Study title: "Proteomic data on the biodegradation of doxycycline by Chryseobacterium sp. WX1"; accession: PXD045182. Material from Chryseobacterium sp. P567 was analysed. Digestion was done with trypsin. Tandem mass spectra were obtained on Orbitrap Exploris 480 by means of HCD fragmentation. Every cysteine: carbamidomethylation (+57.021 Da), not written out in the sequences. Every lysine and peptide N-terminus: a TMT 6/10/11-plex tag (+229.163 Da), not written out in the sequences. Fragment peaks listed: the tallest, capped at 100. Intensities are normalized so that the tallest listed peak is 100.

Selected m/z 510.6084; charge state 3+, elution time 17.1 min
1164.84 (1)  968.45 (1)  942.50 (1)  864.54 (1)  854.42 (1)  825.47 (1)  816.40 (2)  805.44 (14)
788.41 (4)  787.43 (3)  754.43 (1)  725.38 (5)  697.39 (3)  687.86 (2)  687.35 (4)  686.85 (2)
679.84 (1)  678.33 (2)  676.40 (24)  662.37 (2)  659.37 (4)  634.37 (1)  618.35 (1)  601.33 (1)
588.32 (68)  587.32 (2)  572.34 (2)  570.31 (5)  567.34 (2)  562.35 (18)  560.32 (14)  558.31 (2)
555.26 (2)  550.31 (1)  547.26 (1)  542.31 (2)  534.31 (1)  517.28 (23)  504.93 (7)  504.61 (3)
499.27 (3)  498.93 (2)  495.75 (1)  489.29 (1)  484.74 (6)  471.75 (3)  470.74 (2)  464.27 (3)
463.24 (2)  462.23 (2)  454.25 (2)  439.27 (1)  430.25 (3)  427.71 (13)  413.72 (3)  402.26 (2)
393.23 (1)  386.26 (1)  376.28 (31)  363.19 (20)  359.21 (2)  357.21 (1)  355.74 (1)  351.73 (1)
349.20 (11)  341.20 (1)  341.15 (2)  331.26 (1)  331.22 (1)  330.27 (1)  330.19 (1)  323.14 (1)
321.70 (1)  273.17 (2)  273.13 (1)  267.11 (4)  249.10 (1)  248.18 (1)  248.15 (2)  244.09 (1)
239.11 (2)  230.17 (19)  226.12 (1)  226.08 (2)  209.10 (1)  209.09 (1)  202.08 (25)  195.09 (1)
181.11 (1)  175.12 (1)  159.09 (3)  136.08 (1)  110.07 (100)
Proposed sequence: EASAHENWK - 99%
Chemical formula: C62[13C]8H106N16[15N]2O20; Error: -0.4 ppm; Bond coverage: 8 of 8; Specificity: one end was not made by the enzyme
Fragment matches: Imm-H (110.07) | Imm-W (159.09) | int AH-CO (181.11) | int AH (209.10) | int EN-H2O (226.08) | cleaved tag (230.17) | int HE-CO (239.11) | int EN (244.09) | int HE-H2O (249.10) | int HE (267.11) | y2-NH3^2 (273.17) | y3-NH3^2 (330.19) | a1 (331.22) | b1 (359.21) | b5^2 (363.19) | y1 (376.28) | a2 (402.26) | b6^2 (427.71) | b2 (430.25) | y5-NH3^2 (463.24) | y5^2 (471.75) | b7^2 (484.74) | a3 (489.29) | b3-H2O (499.27) | precursor-H2O^3 (504.61) | precursor-NH3^3 (504.93) | b3 (517.28) | a4 (560.32) | y2 (562.35) | b4-H2O (570.31) | b4 (588.32) | y3-NH3 (659.37) | y3 (676.40) | a5 (697.39) | b5 (725.38) | y4-H2O (787.43) | y4-NH3 (788.41) | y4 (805.44) | b6 (854.42) | y5 (942.50) | b7 (968.45)